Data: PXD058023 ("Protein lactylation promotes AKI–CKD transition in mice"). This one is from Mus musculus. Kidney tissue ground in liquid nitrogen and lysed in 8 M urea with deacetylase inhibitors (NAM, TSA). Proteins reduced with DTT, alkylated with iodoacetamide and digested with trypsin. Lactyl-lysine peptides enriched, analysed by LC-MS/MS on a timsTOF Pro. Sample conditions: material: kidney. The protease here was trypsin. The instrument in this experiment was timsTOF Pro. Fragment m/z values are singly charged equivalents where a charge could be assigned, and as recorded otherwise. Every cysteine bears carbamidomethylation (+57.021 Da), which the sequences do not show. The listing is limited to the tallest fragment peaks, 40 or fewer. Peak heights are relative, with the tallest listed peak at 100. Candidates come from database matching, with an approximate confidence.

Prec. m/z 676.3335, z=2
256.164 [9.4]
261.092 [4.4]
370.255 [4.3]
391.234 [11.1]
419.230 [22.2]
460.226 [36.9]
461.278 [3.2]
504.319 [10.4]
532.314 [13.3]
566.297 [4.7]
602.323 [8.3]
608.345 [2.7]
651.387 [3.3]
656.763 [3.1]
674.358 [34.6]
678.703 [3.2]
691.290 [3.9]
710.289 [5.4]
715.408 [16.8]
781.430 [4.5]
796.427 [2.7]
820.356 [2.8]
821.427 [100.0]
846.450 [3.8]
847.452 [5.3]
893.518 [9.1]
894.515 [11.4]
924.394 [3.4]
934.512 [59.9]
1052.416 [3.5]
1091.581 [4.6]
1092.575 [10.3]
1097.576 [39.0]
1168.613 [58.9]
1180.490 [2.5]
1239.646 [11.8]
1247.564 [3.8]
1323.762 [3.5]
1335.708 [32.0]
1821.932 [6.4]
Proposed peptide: unidentified
Precursor neutral mass: 1350.652 Da